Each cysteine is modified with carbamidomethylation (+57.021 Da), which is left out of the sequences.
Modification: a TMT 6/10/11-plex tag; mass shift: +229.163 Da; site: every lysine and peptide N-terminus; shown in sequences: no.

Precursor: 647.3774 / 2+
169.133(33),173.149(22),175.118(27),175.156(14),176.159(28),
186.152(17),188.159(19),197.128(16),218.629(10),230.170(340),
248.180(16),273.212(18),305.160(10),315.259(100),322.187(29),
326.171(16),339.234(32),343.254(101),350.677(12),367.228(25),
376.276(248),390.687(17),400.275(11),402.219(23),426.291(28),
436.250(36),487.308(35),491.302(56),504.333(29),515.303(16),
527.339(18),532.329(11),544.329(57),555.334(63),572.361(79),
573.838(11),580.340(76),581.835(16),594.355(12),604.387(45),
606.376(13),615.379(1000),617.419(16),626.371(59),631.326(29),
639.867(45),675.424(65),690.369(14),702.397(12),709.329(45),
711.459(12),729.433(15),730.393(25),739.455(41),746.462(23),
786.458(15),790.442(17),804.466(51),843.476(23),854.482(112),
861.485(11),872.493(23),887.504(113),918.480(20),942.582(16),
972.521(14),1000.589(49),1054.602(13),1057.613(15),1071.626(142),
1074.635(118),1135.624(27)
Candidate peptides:
#1 LM(ox)EALDK 0.99
PTMs: oxidation on M2 | Formula: C51[13C]8H102N10[15N]2O17S | Precursor mass error: -1.0 ppm | Matched intensity: 62% | Backbone bonds with an ion: 6 of 6
Ions assigned:
mz,ion
230.170,cleaved tag
315.259,a1
343.254,b1
376.276,y1
426.291,b2-CH4SO
491.302,y2
555.334,b3-CH4SO
604.387,y3
615.379,parent-CH4SO^2+
626.371,b4-CH4SO
675.424,y4
690.369,b4
739.455,b5-CH4SO
786.458,y5-H2O
804.466,y5
854.482,b6-CH4SO
887.504,y6-CH4SO
918.480,b6

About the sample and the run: The digest was prepared with trypsin. MS used: Orbitrap Fusion Lumos.